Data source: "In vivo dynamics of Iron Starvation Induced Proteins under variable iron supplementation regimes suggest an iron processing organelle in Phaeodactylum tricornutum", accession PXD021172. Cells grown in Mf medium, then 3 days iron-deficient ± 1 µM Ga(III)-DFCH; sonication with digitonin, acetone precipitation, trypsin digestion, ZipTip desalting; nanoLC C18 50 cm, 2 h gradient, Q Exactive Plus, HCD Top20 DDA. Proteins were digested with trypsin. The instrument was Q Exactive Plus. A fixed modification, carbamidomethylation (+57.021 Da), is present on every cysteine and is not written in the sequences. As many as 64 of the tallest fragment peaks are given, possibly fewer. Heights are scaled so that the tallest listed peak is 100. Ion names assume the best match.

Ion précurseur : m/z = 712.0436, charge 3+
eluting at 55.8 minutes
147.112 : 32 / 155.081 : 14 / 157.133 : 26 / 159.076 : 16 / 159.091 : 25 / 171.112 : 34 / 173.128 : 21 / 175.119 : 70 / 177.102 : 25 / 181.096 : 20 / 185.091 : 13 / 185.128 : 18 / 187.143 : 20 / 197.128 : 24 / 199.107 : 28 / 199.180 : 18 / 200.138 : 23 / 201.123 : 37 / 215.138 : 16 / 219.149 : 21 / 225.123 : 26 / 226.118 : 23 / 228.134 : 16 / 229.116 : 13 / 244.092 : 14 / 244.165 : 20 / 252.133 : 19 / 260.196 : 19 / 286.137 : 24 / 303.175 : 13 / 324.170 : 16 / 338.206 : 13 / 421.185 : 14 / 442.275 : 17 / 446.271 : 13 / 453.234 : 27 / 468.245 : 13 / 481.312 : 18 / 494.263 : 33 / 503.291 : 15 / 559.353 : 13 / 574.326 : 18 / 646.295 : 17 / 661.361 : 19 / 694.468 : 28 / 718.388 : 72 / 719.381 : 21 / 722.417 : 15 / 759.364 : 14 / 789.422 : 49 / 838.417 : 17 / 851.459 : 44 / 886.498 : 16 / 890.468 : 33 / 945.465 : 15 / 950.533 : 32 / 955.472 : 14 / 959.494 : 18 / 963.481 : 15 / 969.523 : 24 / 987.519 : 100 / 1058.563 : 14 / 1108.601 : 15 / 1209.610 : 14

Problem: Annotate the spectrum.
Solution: y1 = 175.119, b2-H2O = 185.091, internal-VAG = 228.134, b3-H2O = 286.137, y3 = 303.175, y11(2+) = 494.263, y5 = 503.291, y6 = 574.326, y7 = 661.361, y8 = 718.388, y9 = 789.422, y10 = 890.468, b10-H2O = 945.465, b10 = 963.481, y11-H2O = 969.523, y11 = 987.519, y12 = 1058.563

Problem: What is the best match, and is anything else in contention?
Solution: TTTIGM[Oxidation]LTGALAPTAGSATVAGR
Match confidence: firm, 99%